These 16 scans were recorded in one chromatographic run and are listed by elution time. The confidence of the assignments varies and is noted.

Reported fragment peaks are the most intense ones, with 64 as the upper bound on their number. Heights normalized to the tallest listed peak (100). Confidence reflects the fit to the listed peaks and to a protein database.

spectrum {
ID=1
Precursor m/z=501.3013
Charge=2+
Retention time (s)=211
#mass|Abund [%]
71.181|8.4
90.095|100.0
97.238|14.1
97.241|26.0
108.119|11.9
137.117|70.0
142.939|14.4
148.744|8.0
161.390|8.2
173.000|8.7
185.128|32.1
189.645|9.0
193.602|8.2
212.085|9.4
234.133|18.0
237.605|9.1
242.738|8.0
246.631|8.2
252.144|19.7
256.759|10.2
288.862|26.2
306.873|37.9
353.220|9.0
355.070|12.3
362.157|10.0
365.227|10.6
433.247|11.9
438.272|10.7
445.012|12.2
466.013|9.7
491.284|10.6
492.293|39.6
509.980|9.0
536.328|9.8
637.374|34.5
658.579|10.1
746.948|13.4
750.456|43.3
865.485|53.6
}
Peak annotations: 865.485 is y7; 750.456 is y6; 492.293 is precursor-18^2; 637.374 is y5; 185.128 is y1; 252.144 is b2; 234.133 is b2-18; 433.247 is y7^2; 365.227 is b3; 536.328 is y4
Peptide call: K(+8.01)DLTTNK(+8.01)R(+10.01)
Estimated probability: 0.99
Chemical formula: C22[13C]18H74N6[15N]8O14
Precursor mass error: +0.5 ppm
Backbone bonds with an ion: 5 of 7
Protein: Heat shock 70 kDa protein cognate 4 (Hsc70-4, P11147)
Organism: Drosophila melanogaster

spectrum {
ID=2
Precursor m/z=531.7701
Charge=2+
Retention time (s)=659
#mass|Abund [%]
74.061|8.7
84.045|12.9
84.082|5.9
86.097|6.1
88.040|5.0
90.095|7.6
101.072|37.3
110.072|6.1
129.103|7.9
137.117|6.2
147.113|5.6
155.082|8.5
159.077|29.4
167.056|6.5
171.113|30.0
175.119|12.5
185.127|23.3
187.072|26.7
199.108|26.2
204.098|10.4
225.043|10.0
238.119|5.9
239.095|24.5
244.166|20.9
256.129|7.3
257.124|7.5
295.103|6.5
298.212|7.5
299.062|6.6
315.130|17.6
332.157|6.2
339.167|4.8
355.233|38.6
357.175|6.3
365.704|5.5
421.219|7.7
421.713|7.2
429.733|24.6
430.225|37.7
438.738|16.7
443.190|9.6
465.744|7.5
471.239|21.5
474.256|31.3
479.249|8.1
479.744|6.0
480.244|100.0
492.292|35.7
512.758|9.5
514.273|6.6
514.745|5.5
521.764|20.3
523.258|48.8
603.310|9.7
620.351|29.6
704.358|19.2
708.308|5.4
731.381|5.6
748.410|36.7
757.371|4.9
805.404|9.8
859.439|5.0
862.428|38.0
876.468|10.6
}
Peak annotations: 480.244 is y10^2; 862.428 is y9; 101.072 is Q immonium; 171.113 is a2; 199.108 is b2; 471.239 is y10-18^2; 244.166 is y2; 521.764 is precursor-18^2; 704.358 is y7; 84.045 is Q-17 immonium; 805.404 is y8; 603.310 is y6; 74.061 is a1; 129.103 is y1-18; 256.129 is b3; 357.175 is b4; 84.082 is K-17 immonium; 238.119 is b3-18; 147.113 is y1; 339.167 is b4-18
Peptide call: TPGTTGQSSPK picked at isotope +2
Estimated probability: 0.99
Chemical formula: C43H73N13O18
Backbone bonds with an ion: 7 of 10
Protein: Dynein light intermediate chain (Dlic, Q9VZ20)
Organism: Drosophila melanogaster

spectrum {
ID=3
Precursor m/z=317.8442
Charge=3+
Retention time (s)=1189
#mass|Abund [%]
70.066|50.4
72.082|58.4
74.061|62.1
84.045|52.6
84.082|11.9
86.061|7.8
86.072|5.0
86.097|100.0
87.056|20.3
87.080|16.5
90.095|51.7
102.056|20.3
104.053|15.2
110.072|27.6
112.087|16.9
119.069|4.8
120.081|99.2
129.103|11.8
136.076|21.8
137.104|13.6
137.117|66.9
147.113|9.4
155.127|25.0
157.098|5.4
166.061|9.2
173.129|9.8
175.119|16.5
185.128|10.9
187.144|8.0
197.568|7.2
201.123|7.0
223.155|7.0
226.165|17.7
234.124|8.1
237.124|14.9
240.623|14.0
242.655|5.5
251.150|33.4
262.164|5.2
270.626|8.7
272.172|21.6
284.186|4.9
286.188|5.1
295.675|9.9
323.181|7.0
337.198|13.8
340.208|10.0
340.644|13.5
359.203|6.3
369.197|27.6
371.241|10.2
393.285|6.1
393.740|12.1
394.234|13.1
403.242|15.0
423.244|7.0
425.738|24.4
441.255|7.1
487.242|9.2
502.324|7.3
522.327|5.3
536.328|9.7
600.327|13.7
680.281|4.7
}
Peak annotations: 86.097 is L/I immonium; 137.117 is y1-18; 74.061 is a1; 84.045 is Q-17 immonium; 110.072 is H immonium; 369.197 is y6^2; 155.127 is y1; 425.738 is y7^2; 104.053 is M immonium; 337.198 is y6-64^2; 600.327 is y5; 393.740 is y7-64^2; 536.328 is y5-64; 487.242 is y4; 187.144 is a2; 423.244 is y4-64
Peptide call: TLHLGQM(+15.99)K(+8.01)
Estimated probability: 0.75

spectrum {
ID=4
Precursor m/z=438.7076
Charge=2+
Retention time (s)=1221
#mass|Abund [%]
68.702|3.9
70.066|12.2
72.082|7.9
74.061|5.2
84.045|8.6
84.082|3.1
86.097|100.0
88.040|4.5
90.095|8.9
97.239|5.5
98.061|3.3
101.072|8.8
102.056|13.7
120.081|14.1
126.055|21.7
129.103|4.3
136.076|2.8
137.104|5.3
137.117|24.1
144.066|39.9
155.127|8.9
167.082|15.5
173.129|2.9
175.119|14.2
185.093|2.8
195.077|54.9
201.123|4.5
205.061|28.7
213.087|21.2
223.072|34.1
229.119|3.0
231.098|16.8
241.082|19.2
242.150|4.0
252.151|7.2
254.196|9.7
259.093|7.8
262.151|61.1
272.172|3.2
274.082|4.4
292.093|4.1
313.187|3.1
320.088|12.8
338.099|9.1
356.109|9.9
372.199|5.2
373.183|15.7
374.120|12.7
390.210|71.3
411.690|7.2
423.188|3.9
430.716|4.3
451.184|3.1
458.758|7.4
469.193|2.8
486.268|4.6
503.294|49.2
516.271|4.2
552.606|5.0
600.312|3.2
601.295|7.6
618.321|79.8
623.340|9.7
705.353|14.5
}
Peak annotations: 86.097 is L/I immonium; 618.321 is y5; 390.210 is y3; 262.151 is y2; 503.294 is y4; 144.066 is a1; 241.082 is b2-18; 231.098 is a2; 373.183 is y3-17; 705.353 is y6; 175.119 is y1; 102.056 is E immonium; 374.120 is b3; 356.109 is b3-18; 101.072 is Q immonium; 84.045 is E-18 immonium; 259.093 is b2; 601.295 is y5-17; 252.151 is y4^2; 372.199 is y3-18; 486.268 is y4-17; 201.123 is internal DL-28; 88.040 is D immonium; 242.150 is internal LQ; 600.312 is y5-18; 229.119 is internal DL; 469.193 is b4-18
Peptide call: (+42.01)-ESDLQSR
Estimated probability: 0.90
Chemical formula: C34H57N11O16
Precursor mass error: +2.5 ppm
Backbone bonds with an ion: 6 of 6

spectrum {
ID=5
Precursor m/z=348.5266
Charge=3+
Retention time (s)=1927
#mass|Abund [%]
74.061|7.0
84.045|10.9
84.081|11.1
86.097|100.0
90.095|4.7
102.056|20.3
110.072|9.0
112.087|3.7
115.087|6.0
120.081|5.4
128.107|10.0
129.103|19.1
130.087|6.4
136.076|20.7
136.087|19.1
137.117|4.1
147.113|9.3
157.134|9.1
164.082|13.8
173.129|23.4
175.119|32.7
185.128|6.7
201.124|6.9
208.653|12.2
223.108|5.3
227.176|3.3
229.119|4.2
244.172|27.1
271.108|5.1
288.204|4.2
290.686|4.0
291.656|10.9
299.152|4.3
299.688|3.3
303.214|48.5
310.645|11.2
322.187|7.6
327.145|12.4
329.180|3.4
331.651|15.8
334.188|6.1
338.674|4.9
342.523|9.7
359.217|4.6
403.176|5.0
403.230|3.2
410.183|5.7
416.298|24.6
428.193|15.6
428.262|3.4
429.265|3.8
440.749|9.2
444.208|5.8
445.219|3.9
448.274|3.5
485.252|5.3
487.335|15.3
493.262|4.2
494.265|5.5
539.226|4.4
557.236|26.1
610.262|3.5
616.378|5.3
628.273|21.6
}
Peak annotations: 86.097 is L/I immonium; 303.214 is y2; 175.119 is y1; 244.172 is y4^2; 557.236 is b4; 416.298 is y3; 628.273 is b5; 136.076 is Y immonium; 102.056 is E immonium; 136.087 is a1; 428.193 is b3; 487.335 is y4; 164.082 is b1; 327.145 is b2; 208.653 is y3^2; 84.081 is K-17 immonium; 84.045 is E-18 immonium; 342.523 is precursor-18^3; 440.749 is y7^2; 157.134 is internal AI-28; 110.072 is H immonium; 74.061 is T immonium; 185.128 is internal AI; 410.183 is b3-18; 616.378 is y5; 359.217 is y6^2; 539.226 is b4-18; 299.152 is a2; 112.087 is R-17 immonium; 610.262 is b5-18; 299.688 is y5-18^2
Peptide call: (+26.02)-HYTEAIKR
Estimated probability: 0.90
Precursor mass error: +1.9 ppm
Backbone bonds with an ion: 7 of 7
Protein: Stress-induced-phosphoprotein 1 (Stip1, Q9VPN5)
Organism: Drosophila melanogaster

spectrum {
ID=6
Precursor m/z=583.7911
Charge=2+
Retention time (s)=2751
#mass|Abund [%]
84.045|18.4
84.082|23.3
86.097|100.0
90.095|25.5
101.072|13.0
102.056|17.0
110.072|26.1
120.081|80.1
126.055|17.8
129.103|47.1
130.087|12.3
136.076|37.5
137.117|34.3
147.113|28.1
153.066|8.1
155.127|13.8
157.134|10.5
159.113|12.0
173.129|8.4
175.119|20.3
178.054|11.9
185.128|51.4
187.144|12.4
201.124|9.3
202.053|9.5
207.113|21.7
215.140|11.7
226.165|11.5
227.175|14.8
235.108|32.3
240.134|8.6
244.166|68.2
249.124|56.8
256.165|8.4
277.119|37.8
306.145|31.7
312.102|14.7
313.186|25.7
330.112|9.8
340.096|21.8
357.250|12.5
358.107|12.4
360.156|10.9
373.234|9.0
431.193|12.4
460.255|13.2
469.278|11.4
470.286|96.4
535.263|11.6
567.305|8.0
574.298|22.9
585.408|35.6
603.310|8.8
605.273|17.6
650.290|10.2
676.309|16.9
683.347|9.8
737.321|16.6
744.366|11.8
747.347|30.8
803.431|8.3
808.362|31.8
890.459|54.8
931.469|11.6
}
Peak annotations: 86.097 is L/I immonium; 120.081 is F immonium; 249.124 is a2; 890.459 is y8; 129.103 is y1-18; 277.119 is b2; 147.113 is y1; 84.082 is K-17 immonium; 84.045 is Q-17 immonium; 101.072 is Q immonium; 130.087 is y1-17; 603.310 is y5; 803.431 is y7
Peptide call: FQ(+0.98)SSLNDVQK
Estimated probability: 0.55
Alternative assignments: YAALAAPM(+15.99)GER picked at isotope +1, 0.05
The fragments do not clearly separate these candidates.

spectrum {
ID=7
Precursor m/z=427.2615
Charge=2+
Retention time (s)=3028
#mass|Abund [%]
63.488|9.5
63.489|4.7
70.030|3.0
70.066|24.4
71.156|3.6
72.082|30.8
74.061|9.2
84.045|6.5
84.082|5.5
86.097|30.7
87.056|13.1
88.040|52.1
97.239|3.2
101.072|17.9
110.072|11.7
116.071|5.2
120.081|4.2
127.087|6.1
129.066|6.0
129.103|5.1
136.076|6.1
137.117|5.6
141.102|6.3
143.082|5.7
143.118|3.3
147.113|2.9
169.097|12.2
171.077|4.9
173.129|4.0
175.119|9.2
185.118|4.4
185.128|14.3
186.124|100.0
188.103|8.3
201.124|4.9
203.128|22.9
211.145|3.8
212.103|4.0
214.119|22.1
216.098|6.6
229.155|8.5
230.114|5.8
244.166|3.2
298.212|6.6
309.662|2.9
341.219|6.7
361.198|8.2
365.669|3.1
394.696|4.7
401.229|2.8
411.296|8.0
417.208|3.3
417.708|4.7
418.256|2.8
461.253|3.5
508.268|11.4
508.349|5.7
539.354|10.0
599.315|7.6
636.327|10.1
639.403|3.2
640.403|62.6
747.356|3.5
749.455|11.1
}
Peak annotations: 186.124 is a2; 640.403 is y5; 72.082 is V immonium; 86.097 is L/I immonium; 214.119 is b2; 101.072 is Q immonium; 185.128 is y1; 87.056 is a1; 539.354 is y4; 74.061 is T immonium; 411.296 is y3; 298.212 is y2; 84.045 is Q-17 immonium; 230.114 is internal TQ; 201.124 is internal VT; 212.103 is internal TQ-18; 173.129 is internal VT-28; 418.256 is precursor-18^2
Peptide call: NVTQLIR(+10.01)
Estimated probability: 0.99
Chemical formula: C30[13C]6H66N8[15N]4O11
Precursor mass error: +3.2 ppm
Backbone bonds with an ion: 5 of 6

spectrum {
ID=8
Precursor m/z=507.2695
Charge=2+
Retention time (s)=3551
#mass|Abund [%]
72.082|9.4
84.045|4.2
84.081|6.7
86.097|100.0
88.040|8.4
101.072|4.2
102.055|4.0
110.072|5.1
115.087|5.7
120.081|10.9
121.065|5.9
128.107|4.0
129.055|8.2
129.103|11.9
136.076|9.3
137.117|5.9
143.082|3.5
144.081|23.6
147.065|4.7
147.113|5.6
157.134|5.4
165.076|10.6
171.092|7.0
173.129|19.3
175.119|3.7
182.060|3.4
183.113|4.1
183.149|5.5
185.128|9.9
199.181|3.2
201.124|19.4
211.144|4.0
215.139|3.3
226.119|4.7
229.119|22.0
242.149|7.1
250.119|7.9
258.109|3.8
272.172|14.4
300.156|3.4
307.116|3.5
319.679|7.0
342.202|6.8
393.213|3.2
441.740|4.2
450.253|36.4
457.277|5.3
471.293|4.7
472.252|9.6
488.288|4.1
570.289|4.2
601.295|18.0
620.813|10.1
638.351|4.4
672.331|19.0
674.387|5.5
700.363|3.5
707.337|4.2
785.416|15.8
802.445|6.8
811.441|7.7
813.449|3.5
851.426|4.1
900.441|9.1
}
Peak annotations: 86.097 is L/I immonium; 229.119 is b2; 201.124 is a2; 672.331 is y6; 601.295 is y5; 785.416 is y7; 272.172 is y2; 472.252 is y4; 900.441 is y8; 88.040 is D immonium; 342.202 is b3; 84.045 is E-18 immonium; 102.055 is E immonium; 175.119 is y1; 300.156 is internal DLA; 393.213 is y7^2
Peptide call: IDLAEAQ(+0.98)PR
Estimated probability: 0.98
Chemical formula: C43H72N12O16
Precursor mass error: +5.4 ppm
Backbone bonds with an ion: 7 of 8
Protein: Tyrosine--tRNA ligase (TyrRS, Q9VV60)
Organism: Drosophila melanogaster

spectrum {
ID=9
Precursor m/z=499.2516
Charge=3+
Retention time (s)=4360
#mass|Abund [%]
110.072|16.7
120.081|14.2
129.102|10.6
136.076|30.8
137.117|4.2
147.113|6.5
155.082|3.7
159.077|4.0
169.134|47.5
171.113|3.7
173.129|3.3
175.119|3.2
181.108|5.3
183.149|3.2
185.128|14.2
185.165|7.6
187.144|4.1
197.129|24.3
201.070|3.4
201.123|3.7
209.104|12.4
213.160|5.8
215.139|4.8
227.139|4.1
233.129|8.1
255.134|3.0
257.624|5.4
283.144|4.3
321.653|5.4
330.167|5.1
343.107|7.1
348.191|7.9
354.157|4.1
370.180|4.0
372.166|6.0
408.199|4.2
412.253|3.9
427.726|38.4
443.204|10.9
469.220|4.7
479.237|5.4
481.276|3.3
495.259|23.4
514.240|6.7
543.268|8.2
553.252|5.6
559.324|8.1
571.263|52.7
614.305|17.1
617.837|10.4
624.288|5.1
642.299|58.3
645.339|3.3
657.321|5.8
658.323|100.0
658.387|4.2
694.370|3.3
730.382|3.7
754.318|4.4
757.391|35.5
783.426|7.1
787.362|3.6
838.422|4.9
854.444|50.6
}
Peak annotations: 658.323 is y4; 642.299 is b7; 571.263 is b6; 854.444 is y6; 169.134 is internal PV-28; 427.726 is y6^2; 757.391 is y5; 136.076 is Y immonium; 197.129 is internal PV; 495.259 is y3; 614.305 is a7; 110.072 is H immonium; 120.081 is F immonium; 185.128 is y1; 209.104 is b2; 443.204 is b4; 543.268 is a6; 348.191 is y2; 514.240 is b5; 372.166 is b3; 553.252 is b6-18; 321.653 is b7^2; 257.624 is b5^2; 181.108 is a2; 624.288 is b7-18; 838.422 is b9; 354.157 is b3-18; 370.180 is b8^2
Peptide call: HAYAAGAPVYFYR(+10.01)
Estimated probability: 0.99
Chemical formula: C66[13C]6H96N14[15N]4O17
Precursor mass error: +3.1 ppm
Backbone bonds with an ion: 11 of 12
Protein: Carboxylic ester hydrolase (alpha-Est7, Q9VIB5)
Organism: Drosophila melanogaster

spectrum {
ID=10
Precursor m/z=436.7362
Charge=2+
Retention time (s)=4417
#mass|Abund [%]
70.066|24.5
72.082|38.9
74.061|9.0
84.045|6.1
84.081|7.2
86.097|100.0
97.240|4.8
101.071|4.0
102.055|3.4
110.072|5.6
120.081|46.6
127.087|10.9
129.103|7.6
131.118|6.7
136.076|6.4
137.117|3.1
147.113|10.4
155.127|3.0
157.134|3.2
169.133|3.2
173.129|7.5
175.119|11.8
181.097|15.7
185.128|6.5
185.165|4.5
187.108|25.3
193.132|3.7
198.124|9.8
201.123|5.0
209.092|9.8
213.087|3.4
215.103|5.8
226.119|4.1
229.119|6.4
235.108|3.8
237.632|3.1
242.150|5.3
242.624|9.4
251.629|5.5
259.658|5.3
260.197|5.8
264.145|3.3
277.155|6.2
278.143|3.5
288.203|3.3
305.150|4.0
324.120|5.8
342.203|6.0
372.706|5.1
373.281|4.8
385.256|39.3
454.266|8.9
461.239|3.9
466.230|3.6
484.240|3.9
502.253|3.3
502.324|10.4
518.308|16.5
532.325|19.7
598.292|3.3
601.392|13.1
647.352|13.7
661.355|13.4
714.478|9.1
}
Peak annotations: 86.097 is L/I immonium; 120.081 is F immonium; 385.256 is y3; 70.066 is P immonium; 532.325 is y4; 647.352 is y5; 175.119 is y1; 127.087 is a1; 209.092 is b2-17; 198.124 is a2; 84.045 is Q-17 immonium; 324.120 is b3-17; 226.119 is b2; 101.071 is Q immonium; 288.203 is y2
Peptide call: (+26.02)-QADFPLR
Estimated probability: 0.65

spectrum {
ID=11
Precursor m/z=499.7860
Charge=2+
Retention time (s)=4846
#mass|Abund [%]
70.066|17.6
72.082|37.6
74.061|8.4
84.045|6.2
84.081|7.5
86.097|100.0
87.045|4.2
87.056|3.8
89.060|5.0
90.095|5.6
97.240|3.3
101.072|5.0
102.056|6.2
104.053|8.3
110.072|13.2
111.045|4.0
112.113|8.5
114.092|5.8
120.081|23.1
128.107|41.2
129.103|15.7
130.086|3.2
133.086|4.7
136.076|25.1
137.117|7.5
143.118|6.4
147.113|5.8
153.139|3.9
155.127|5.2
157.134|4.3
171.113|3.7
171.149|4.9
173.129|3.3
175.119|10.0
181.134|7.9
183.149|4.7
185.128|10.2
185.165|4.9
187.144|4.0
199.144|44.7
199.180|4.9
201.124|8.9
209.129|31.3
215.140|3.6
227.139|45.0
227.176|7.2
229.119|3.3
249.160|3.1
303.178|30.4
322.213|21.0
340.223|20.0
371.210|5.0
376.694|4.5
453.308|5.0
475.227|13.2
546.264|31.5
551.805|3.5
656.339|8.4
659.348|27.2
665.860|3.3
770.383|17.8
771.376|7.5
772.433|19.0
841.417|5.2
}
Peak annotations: 86.097 is L/I immonium; 227.139 is b2; 199.144 is a2; 546.264 is y5; 209.129 is b2-18; 303.178 is y2; 659.348 is y6; 322.213 is b3-18; 340.223 is b3; 772.433 is y7; 475.227 is y4; 185.128 is internal LA; 175.119 is y1; 201.124 is internal SL; 112.113 is a1; 227.176 is internal LL; 84.045 is Q-17 immonium; 453.308 is b4; 101.072 is Q immonium; 199.180 is internal LL-28; 157.134 is internal LA-28; 173.129 is internal SL-28
Peptide call: (+26.02)-LSLLAGDQR
Estimated probability: 0.85
Precursor mass error: +1.8 ppm
Backbone bonds with an ion: 6 of 8
Protein: RE66761p (Tom70, Q8MT29)
Organism: Drosophila melanogaster

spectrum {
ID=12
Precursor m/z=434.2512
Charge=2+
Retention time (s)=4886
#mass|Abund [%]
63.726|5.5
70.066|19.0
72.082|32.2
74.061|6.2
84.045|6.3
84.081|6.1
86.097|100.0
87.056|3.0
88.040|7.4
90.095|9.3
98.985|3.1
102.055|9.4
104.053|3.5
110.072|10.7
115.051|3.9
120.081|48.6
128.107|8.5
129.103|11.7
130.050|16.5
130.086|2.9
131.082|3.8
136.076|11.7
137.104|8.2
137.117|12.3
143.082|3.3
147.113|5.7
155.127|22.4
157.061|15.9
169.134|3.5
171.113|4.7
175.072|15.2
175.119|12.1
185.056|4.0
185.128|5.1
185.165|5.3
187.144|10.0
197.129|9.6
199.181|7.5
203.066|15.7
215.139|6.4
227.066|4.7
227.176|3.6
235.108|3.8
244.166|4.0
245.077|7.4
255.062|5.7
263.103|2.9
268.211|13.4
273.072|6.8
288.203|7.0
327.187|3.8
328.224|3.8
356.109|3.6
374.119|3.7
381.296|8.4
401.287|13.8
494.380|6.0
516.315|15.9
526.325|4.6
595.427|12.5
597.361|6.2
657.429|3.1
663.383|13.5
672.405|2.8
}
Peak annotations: nothing assigned
Peptide call: not identified

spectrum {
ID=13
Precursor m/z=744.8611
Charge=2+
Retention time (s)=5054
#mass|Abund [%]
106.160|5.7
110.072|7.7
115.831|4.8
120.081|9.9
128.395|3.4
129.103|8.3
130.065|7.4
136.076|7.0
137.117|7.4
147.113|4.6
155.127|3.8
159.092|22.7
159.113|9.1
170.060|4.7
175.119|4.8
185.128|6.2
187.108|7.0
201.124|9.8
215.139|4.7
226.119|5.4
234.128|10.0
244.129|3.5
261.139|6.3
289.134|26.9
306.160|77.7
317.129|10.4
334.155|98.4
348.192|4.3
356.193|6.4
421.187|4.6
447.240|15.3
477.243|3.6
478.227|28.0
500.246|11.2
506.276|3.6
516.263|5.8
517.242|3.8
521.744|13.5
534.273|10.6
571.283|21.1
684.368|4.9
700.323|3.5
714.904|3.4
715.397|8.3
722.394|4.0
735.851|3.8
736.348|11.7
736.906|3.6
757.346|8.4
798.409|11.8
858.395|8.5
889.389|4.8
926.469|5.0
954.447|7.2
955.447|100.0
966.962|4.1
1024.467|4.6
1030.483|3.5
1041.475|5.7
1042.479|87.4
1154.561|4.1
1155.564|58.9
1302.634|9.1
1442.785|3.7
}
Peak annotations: 955.447 is y9; 334.155 is b2; 1042.479 is y10; 306.160 is a2; 1155.564 is y11; 478.227 is y9^2; 159.092 is W immonium; 447.240 is b3; 521.744 is y10^2; 736.348 is precursor-17^2; 534.273 is b4; 120.081 is F immonium; 201.124 is internal IS; 1302.634 is y12; 858.395 is y8; 757.346 is y7; 356.193 is y3; 185.128 is y1; 516.263 is b4-18; 421.187 is y8-17^2; 1024.467 is y10-18; 348.192 is internal FIS; 735.851 is precursor-18^2; 506.276 is a4; 700.323 is y6
Peptide call: WFISPTGTNEGNR(+10.01)
Estimated probability: 0.99
Chemical formula: C59[13C]6H95N15[15N]4O21
Precursor mass error: +2.9 ppm
Backbone bonds with an ion: 9 of 12

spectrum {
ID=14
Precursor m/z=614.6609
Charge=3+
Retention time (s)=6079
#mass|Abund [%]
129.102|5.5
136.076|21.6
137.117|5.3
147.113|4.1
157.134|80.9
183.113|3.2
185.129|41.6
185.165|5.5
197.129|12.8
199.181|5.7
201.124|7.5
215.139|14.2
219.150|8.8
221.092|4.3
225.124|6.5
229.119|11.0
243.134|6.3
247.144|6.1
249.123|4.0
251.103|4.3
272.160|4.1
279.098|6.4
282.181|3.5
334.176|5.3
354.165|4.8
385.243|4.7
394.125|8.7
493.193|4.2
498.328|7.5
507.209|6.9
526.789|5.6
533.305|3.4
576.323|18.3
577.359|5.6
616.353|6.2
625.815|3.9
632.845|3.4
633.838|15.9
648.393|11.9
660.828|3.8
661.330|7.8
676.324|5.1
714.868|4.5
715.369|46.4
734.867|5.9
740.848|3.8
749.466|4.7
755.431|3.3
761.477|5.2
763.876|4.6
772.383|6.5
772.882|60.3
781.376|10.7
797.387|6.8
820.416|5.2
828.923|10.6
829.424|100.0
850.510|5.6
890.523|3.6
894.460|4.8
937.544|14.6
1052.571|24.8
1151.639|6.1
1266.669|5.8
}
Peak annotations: 829.424 is b15^2; 157.134 is a2; 772.882 is y13^2; 715.369 is y12^2; 185.129 is b2; 1052.571 is y9; 136.076 is Y immonium; 576.323 is y10^2; 633.838 is y11^2; 937.544 is y8; 229.119 is internal LD; 394.125 is internal DYD; 201.124 is internal IS; 498.328 is y4; 507.209 is internal LDYD; 772.383 is b7-18; 279.098 is internal DY; 1151.639 is y10; 1266.669 is y11; 850.510 is y7; 526.789 is y9^2; 820.416 is b15-18^2; 749.466 is y6; 385.243 is y3; 763.876 is y13-18^2; 251.103 is internal DY-28; 493.193 is internal DYDV; 272.160 is y2; 183.113 is internal IS-18
Peptide call: AILDYDVDSTK(+8.01)DIISR(+10.01)
Estimated probability: 0.99
Chemical formula: C67[13C]12H130N14[15N]6O29
Precursor mass error: +3.9 ppm
Backbone bonds with an ion: 13 of 15
Protein: Hyrax (hyx, Q9VHI1)
Organism: Drosophila melanogaster

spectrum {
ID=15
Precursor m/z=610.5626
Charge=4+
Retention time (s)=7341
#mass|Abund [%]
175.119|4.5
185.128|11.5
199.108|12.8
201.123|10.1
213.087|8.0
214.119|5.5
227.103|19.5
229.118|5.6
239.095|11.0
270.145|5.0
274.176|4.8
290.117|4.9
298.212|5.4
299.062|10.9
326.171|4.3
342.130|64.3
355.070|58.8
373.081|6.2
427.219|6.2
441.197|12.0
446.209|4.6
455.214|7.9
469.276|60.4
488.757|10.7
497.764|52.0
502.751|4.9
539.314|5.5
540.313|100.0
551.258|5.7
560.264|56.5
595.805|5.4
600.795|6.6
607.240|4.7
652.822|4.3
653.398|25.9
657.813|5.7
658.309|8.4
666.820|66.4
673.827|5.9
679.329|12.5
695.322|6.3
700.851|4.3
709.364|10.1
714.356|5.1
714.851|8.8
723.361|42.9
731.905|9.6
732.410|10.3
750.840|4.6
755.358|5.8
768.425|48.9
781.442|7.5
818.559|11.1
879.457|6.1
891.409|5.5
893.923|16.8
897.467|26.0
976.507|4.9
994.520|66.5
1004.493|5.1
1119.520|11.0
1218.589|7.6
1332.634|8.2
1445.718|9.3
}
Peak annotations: 540.313 is y5; 994.520 is y9; 666.820 is b11^2; 342.130 is internal EPD; 469.276 is y4; 560.264 is b9^2; 497.764 is y9^2; 768.425 is y7; 723.361 is b12^2; 897.467 is y8; 653.398 is y6; 227.103 is internal EP; 893.923 is b15^2; 199.108 is internal EP-28; 679.329 is b5; 441.197 is internal PDLD; 185.128 is y1; 1119.520 is b9; 488.757 is y9-18^2; 709.364 is y13-18^2; 201.123 is internal DL-28; 1445.718 is b12; 714.851 is b12-17^2; 658.309 is b11-17^2; 1332.634 is b11; 213.087 is internal PD; 455.214 is internal EPDL; 1218.589 is b10; 600.795 is b10-18^2; 879.457 is y8-18; 551.258 is b9-18^2; 657.813 is b11-18^2; 229.118 is internal DL; 214.119 is internal VN; 891.409 is b7; 298.212 is y2; 1004.493 is b8; 714.356 is b12-18^2; 502.751 is b8^2; 976.507 is y9-18; 274.176 is b2; 446.209 is b7^2; 326.171 is internal PDL
Peptide call: HK(+8.01)FEEPDLDVNLPEDIAGNLR(+10.01)
Estimated probability: 0.99
Chemical formula: C94[13C]12H165N23[15N]6O36
Precursor mass error: +0.7 ppm
Backbone bonds with an ion: 15 of 20
Protein: Ribosome biogenesis protein NOP53 (CG1785, Q9W3C2)
Organism: Drosophila melanogaster

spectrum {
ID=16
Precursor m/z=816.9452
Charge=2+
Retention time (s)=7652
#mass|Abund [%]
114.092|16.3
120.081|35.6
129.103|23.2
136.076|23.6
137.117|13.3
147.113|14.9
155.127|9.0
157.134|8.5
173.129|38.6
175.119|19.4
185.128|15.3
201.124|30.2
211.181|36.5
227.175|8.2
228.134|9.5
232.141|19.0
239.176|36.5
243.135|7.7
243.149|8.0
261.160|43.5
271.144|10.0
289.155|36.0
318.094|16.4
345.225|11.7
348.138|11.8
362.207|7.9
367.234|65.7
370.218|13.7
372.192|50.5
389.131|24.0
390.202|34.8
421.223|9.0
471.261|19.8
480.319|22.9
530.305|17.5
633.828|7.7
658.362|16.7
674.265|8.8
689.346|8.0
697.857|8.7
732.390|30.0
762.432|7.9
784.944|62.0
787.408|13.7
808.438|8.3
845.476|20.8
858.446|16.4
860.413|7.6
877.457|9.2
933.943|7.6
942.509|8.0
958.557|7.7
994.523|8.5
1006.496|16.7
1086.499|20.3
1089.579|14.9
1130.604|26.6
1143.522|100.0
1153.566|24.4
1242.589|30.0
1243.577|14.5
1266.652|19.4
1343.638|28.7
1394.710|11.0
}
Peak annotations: 367.234 is b3; 784.944 is precursor-64^2; 372.192 is internal LFE-18; 211.181 is a2; 239.176 is b2; 120.081 is F immonium; 390.202 is internal LFE; 1153.566 is y9; 480.319 is b4; 175.119 is y1; 1266.652 is y10; 1006.496 is y8; 1394.710 is y11; 877.457 is y7; 421.223 is y3; 697.857 is y11^2; 689.346 is y11-17^2; 762.432 is y6; 633.828 is y10^2
Peptide call: (+26.02)-VLQLFEDNKVVM(+15.99)R
Estimated probability: 0.75

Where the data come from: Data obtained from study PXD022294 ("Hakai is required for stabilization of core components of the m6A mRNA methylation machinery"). The sample is from Drosophila melanogaster. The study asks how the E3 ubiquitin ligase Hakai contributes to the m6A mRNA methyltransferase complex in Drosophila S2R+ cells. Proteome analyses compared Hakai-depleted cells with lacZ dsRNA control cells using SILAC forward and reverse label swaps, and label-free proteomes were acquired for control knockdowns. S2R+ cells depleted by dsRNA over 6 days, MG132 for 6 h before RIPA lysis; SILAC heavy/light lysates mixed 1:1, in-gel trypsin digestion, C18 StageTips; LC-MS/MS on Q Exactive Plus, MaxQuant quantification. Cleaved with trypsin. Fragmentation: HCD; instrument: Q Exactive Plus.